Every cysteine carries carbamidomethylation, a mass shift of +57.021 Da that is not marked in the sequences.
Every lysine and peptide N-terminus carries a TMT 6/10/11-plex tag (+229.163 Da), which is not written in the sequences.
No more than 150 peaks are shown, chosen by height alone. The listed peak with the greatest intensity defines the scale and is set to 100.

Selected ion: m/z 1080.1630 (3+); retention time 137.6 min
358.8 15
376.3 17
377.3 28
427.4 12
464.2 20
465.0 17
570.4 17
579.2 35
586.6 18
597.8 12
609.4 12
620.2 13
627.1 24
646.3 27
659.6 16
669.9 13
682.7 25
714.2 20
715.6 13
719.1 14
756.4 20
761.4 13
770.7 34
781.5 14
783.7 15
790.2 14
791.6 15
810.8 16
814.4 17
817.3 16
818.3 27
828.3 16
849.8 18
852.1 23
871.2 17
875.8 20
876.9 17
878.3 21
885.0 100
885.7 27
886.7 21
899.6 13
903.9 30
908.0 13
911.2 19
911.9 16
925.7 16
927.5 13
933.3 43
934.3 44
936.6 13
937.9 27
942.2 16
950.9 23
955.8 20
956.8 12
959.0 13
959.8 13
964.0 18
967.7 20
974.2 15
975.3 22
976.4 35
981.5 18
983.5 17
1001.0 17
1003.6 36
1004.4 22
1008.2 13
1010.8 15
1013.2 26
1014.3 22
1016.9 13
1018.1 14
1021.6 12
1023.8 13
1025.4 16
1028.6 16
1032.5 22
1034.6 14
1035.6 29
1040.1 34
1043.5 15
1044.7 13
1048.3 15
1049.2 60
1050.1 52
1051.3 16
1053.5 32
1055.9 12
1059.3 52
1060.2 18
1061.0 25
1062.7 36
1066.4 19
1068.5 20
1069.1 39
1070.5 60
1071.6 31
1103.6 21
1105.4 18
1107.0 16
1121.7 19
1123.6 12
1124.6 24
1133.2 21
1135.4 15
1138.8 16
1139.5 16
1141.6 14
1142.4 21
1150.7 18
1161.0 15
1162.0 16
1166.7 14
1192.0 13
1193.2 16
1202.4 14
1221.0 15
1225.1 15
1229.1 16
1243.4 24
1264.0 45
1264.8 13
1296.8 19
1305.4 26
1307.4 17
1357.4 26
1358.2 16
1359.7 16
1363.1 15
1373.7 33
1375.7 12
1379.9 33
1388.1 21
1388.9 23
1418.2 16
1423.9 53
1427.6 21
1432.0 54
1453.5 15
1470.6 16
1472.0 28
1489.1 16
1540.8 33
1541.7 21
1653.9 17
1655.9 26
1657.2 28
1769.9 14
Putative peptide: Q[Deamidated]TSVDNQTCYLDILDTAGQEEYSAMR
Estimated confidence: moderate
Could also be: QTSVDN[Deamidated]QTCYLDILDTAGQEEYSAMR, very low; QTSVDNQ[Deamidated]TCYLDILDTAGQEEYSAMR, very low
Protein: transketolase (PAPYR_458, A0ABQ8UYJ8) | Organism: Paratrimastix pyriformis | Neutral mass: 3237.467 Da
Peak annotations under the best match: [(377.3, "y(3)"), (464.2, "y(4)"), (756.4, "y(6)"), (1070.5, "y(9)"), (1141.6, "y(10)"), (1470.6, "y(13)"), (646.3, "b(4)"), (761.4, "b(5)"), (1003.6, "b(7)"), (1427.6, "b(10)"), (1540.8, "b(11)"), (1655.9, "b(12)"), (885.0, "b(13)^2"), (1432.0, "b(23)^2"), (1004.4, "b(7) isotope"), (1071.6, "y(9) isotope"), (1541.7, "b(11) isotope")]

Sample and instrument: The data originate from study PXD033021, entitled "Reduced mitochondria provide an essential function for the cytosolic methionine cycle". The specimen is from Paratrimastix pyriformis. Experimental condition: material: cells; tmt channels: differential centrifugation subcellular fractions (LOPIT). Cleavage enzyme: trypsin. The fragmentation method was CID, and the measurements were made on Orbitrap Fusion. Fragments were measured at unit resolution, so match them within 0.5 m/z.